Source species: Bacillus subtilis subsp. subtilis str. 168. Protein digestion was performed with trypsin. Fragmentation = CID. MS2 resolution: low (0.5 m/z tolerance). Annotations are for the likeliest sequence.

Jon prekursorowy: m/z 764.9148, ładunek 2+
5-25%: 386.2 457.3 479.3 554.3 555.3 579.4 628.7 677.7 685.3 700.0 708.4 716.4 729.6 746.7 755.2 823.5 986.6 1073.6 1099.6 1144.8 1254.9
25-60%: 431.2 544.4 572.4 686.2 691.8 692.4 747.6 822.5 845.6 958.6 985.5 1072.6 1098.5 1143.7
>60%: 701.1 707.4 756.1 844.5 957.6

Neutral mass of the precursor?
1527.815 Da, calculated as (m/z − 1.00728) × 2.

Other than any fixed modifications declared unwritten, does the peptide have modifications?
No modification to report.

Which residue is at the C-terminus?
It is lysine (K).

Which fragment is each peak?
y3 431.2
y4 544.4
y5 707.4
y6 844.5
y7 957.6
y7 2+ 479.3
y8 1072.6
y9 1143.7
y11 2+ 686.2
y12 2+ 729.6
b4 386.2
b5 457.3
b7 685.3
b8 822.5
b9 985.5
b10 1098.5
b6-H2O 554.3
b6-NH3 555.3
b6 or y9 2+ 572.4
p-H2O 2+ 756.1
y5 isotope 708.4
b8 isotope 823.5
y6 isotope 845.6
y7 isotope 958.6
b9 isotope 986.6
y8 isotope 1073.6
b10 isotope 1099.6
y9 isotope 1144.8

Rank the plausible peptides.
1. ASNLADIHYIRQK: high, 99%

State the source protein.
UTP--glucose-1-phosphate uridylyltransferase (gtaB, Q05852), residues 93 to 105.

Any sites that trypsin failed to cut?
1, located after R11.